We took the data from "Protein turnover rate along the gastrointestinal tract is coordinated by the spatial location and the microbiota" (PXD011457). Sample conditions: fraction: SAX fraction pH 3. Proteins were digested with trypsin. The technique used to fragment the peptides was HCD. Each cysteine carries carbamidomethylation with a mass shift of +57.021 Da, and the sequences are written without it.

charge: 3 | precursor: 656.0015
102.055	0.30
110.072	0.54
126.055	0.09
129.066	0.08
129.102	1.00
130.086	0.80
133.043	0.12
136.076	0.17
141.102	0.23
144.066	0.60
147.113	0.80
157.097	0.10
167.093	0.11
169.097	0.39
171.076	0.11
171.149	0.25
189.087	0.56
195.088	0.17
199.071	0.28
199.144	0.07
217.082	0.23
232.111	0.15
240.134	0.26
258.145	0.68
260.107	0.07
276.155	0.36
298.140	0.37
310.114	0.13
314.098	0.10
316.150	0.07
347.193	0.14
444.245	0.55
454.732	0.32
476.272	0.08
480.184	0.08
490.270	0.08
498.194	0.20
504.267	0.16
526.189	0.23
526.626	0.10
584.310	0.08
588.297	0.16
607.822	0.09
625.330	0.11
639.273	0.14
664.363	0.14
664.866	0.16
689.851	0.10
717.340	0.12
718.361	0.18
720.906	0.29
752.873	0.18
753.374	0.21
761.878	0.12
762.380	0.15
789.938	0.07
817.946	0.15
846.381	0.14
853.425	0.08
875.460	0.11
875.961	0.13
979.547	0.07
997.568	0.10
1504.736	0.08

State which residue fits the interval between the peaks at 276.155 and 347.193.
A difference of 71.038 is observed; it matches alanine (A), residue mass 71.037.

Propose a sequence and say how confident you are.
DTDGHLIRVIEEGSPAEK
Reliability: near certain

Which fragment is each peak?
147.11 y1 +K, 276.16 y2 +E, 347.19 y3 +A, 444.25 y4 +P, 588.30 y6 +GS, 717.34 y7 +E, 846.38 y8 +E, 607.82 y11²⁺ +RVI, 664.36 y12²⁺ +I, 720.91 y13²⁺ +L, 817.95 y15²⁺ +GH, 875.46 y16²⁺ +D, 217.08 b2 +DT, 526.19 b5 +DGH, 639.27 b6 +L, 454.73 b8²⁺ +IR, 504.27 b9²⁺ +V, 625.33 b11²⁺ +IE, 689.85 b12²⁺ +E, 718.36 b13²⁺ +G, 761.88 b14²⁺ +S, 129.10 y1-H2O, 130.09 y1-NH3, 258.15 y2-H2O, 199.07 b2-H2O, 314.10 b3-H2O, 1504.74 b14-H2O, 752.87 b14-H2O²⁺, 189.09 a2, 498.19 a5, 141.10 int(PA-CO), 167.09 int(GH-CO), 169.10 int(PA), 195.09 int(GH), 298.14 int(PAE), 310.11 int(DGH), 102.06 imm E, 110.07 imm H, 664.87 y12²⁺ M+1, 753.37 b14-H2O²⁺ M+1, 762.38 b14²⁺ M+1, 875.96 y16²⁺ M+1

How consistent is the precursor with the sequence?
Computed m/z 656.0007, giving +1.2 ppm error.

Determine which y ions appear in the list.
y1, y2, y3, y4, y6, y7, y8, y11, y12, y13, y15 and y16.

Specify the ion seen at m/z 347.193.
Ion y3 is the peak at m/z 347.193: the last 3 residues (AEK), charge 1+.